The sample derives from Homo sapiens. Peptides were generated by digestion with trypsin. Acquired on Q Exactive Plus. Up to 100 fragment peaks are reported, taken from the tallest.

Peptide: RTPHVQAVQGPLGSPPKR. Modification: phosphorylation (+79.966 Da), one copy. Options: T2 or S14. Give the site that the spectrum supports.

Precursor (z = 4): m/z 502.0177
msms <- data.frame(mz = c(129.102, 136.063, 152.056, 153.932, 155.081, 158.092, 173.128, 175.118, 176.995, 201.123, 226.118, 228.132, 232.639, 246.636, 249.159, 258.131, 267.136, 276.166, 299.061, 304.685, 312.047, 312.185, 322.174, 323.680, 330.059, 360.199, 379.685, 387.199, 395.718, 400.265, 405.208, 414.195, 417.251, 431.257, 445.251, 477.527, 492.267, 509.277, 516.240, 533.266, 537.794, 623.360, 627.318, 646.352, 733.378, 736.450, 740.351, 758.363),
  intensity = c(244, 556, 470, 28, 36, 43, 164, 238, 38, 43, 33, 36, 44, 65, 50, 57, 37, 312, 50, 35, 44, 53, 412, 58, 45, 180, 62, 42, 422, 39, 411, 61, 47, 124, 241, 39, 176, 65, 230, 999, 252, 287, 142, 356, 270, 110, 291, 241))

Answer: S14 (RTPHVQAVQGPLGS(ph)PPKR). Looking at b7++ at 395.718, b8++ at 445.251 and b10++ at 537.794, the match is with S14, not with T2.

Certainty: secure
Fragment matches:
ion	m/z
y1-NH3	158.09
y1	175.12
b4++	246.64
y4++	249.16
y6-H3PO4++	312.19
b6++	360.20
b7-NH3++	387.20
b7++	395.72
y3	400.27
y8-H3PO4++	417.25
b8++	445.25
prec-H3PO4++++	477.53
b4	492.27
b9++	509.28
b10++	537.79
y6-H3PO4	623.36
y7-H3PO4	736.45